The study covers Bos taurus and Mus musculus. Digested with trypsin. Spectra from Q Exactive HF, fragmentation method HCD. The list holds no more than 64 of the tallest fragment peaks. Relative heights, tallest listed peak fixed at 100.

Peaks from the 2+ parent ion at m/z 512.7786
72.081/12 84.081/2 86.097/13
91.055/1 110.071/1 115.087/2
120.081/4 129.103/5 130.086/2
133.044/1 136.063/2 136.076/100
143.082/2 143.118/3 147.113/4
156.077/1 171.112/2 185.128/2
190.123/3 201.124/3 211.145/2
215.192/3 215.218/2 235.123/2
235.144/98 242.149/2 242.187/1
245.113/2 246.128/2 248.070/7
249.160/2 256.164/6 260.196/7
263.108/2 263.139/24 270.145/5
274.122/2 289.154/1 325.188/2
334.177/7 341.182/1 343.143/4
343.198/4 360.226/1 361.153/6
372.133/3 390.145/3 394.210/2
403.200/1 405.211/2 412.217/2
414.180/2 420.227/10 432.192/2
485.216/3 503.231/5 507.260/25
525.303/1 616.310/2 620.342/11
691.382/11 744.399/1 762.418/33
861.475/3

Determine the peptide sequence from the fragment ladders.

The 2+ precursor at m/z 512.7786 corresponds to a neutral mass of 1023.543 Da.

y series | from C-terminus | start H2O + H+ (19.018):
y1 147.113: +128.095 = K
y2 260.196: +113.083 = L/I
y3 420.227: +160.031 = C(+57.02)
y4 507.260: +87.033 = S
y5 620.342: +113.082 = L/I
y6 691.382: +71.040 = A
y7 762.418: +71.036 = A
y8 861.475: +99.057 = V
MH+ - last y ion: 163.07 = Y

b ladder (N-terminus first), start = proton (1.007):
b2 263.139: +262.132 = maybe V + Y; order not shown
b3 334.177: +71.038 = A
b4 405.211: +71.034 = A

The spectrum is assigned to YVAAISC[+57.0215]LK, calculated mass 1023.542 Da. Telling L from I takes more than these masses.

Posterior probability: 0.99
Peak labels:
72.08 → immonium V
84.08 → immonium K-NH3
86.10 → immonium L/I
115.09 → internal AA-CO
129.10 → y1-H2O
130.09 → y1-NH3
133.04 → immonium C(cam)
136.08 → immonium Y
143.08 → internal AA
143.12 → internal VA-CO
147.11 → y1
171.11 → internal VA
185.13 → internal AI
201.12 → internal IS
235.14 → a2
242.15 → internal VAA
242.19 → y2-H2O
246.13 → internal C[+57.0215]L-CO
248.07 → internal SC[+57.0215]
256.16 → internal AAI
260.20 → y2
263.14 → b2
274.12 → internal C[+57.0215]L
334.18 → b3
343.14 → internal ISC[+57.0215]-H2O
343.20 → internal AAIS
361.15 → internal ISC[+57.0215]
403.20 → y3-NH3
405.21 → b4
420.23 → y3
432.19 → internal AISC[+57.0215]
507.26 → y4
620.34 → y5
691.38 → y6
744.40 → y7-H2O
762.42 → y7
861.48 → y8